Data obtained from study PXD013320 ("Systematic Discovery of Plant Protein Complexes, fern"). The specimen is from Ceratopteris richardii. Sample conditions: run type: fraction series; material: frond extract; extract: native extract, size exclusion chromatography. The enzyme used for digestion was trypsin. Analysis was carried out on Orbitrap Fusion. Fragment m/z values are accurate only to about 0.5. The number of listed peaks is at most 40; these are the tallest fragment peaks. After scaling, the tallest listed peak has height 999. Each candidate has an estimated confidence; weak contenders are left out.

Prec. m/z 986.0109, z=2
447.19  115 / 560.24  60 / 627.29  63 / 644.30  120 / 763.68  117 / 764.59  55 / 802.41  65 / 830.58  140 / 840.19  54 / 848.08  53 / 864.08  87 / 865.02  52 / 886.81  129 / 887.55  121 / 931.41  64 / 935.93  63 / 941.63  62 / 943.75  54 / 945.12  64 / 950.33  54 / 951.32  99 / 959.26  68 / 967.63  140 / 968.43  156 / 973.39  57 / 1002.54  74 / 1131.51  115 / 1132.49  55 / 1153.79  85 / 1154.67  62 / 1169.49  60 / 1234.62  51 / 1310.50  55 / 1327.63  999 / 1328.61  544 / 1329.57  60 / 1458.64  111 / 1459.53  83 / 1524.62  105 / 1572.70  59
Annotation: 447.19 is y4 | 560.24 is y5 | 802.41 is y7 | 931.41 is y8 | 1002.54 is y9 | 1131.51 is y10 | 1327.63 is y12 | 1458.64 is y13 | 1572.70 is y14 | 830.58 is y15++ | 886.81 is y16++ | 644.30 is b6 | 1169.49 is b11 | 1524.62 is b14 | 627.29 is b6-NH3 | 951.32 is b9-H2O | 1132.49 is y10 13C | 1328.61 is y12 13C | 1459.53 is y13 13C
Match: VVLSNMPVEAEEIIGNEK
Est. probability: 0.99
Mods: none
Elemental formula: C85H143N21O30S
Monoisotopic mass: 1970.0030 Da
Mass error: +2.1 ppm
Bonds covered: 11 of 17
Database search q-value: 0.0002
Protein: Aminopeptidase (KP509_09G084800, A0A8T2U8N0)
Position in protein: 202-219
Protein's organism: Ceratopteris richardii
Order not shown by the fragments: P7-V8, E12-I13, G15-K18